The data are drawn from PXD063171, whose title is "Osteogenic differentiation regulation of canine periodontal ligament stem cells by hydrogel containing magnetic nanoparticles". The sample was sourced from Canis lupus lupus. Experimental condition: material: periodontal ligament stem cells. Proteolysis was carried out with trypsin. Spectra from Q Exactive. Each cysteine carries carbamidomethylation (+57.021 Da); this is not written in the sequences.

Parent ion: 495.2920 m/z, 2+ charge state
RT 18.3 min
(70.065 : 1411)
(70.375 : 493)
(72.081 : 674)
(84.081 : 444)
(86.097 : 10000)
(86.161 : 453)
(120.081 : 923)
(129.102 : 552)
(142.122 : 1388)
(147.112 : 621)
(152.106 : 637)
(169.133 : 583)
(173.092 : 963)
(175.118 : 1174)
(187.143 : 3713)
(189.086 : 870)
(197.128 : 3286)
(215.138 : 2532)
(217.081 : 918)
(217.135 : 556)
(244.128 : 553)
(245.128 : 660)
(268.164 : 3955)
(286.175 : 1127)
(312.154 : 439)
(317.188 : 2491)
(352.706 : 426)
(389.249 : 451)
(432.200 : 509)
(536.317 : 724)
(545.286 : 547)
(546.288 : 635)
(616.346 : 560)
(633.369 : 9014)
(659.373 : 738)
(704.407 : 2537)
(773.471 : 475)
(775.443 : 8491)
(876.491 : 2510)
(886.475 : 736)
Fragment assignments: 175.12: y1, 389.25: y3, 536.32: y4, 633.37: y5, 317.19: y5^2, 704.41: y6, 352.71: y6^2, 775.44: y7, 876.49: y8, 215.14: b2, 286.18: b3, 616.35: y5-NH3, 197.13: b2-H2O, 268.16: b3-H2O, 187.14: a2, 173.09: int(TA), 217.14: int(PF-CO), 244.13: int(TAA), 245.13: int(PF), 70.07: imm P, 86.10: imm L/I, 120.08: imm F
What it could be:
* LTAAPFITR [99%]
PTMs: none
Elemental formula: C46H76N12O12
Monoisotopic mass: 988.5706 Da
Bonds covered: 7 of 8
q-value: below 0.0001
Order not fixed by the main ion series: I7-T8